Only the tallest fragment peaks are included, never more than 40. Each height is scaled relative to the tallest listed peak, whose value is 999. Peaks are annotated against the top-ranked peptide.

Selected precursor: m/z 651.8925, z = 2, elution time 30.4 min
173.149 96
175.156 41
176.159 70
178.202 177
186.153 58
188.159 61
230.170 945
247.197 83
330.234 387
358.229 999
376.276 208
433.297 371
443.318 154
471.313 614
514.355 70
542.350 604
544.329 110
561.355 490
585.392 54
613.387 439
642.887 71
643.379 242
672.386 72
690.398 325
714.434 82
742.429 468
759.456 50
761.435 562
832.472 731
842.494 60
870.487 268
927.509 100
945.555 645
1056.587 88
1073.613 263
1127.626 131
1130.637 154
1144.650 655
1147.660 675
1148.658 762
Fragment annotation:
m/z 376.276: y1
m/z 433.297: y2
m/z 561.355: y3
m/z 690.398: y4
m/z 761.435: y5
m/z 832.472: y6
m/z 945.555: y7
m/z 358.229: b1
m/z 471.313: b2
m/z 542.350: b3
m/z 613.387: b4
m/z 742.429: b5
m/z 870.487: b6
m/z 927.509: b7
m/z 544.329: y3-17
m/z 672.386: y4-18
m/z 330.234: a1
m/z 443.318: a2
m/z 514.355: a3
m/z 585.392: a4
m/z 714.434: a5
m/z 842.494: a6
m/z 642.887: prec-18^2
m/z 643.379: prec-17^2
m/z 230.170: tag ion
ID: (+229.16)-QLAAEQGK(+229.16), confident, 99%
Elemental formula: C51[13C]8H101N13[15N]2O17 | Theoretical neutral mass: 1301.7709 Da | Precursor error: -0.3 ppm | Explained intensity: 73% | Cleavages seen: 7 of 7 | Protein: Electron transfer flavoprotein-ubiquinone oxidoreductase, mitochondrial (Etfdh, Q921G7) | Measured neutral mass: 1301.770 Da

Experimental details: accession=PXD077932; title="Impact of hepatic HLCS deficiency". Taxonomy: Mus musculus. The sample: run type: fraction series; material: liver; genotype: Hlcs floxed; time: 24 h fasted; tmt mix: eGFP-injected control and iCre-injected Hlcs liver knockout; fraction: 13. The protease here was trypsin. Instrument and fragmentation method: Orbitrap Fusion Lumos, HCD.